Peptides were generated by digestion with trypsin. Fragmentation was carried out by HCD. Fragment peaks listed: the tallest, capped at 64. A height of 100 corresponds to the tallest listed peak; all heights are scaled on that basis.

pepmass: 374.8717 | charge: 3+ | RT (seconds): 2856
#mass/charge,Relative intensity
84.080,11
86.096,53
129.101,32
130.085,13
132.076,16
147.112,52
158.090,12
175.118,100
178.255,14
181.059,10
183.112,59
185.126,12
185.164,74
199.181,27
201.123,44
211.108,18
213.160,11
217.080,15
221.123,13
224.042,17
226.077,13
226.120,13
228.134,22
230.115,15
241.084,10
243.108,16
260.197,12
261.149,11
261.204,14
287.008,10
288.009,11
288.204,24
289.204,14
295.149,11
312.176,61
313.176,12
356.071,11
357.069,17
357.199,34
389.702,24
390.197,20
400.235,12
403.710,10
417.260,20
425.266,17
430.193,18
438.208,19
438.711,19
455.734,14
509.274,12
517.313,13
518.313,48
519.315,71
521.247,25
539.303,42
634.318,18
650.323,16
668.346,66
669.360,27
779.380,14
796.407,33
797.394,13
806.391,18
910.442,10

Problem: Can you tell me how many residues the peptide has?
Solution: Number of residues: 9.

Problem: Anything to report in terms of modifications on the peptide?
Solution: No, none to report.

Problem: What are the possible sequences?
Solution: VLNQENIHR, probability 0.99

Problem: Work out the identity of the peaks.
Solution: immonium L/I at 86.096, y1-NH3+ at 158.090, y1+ at 175.118, a2+ at 185.164, b2+ at 213.160, y2-NH3+ at 295.149, y2+ at 312.176, y6-H2O++ at 389.702, y6-NH3++ at 390.197, y3+ at 425.266, y7++ at 455.734, y4+ at 539.303, y5+ at 668.346, y6-NH3+ at 779.380, y6+ at 796.407, y7+ at 910.442

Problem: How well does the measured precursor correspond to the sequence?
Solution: Taking 374.8720 as the calculated m/z, the error equals -0.8 ppm.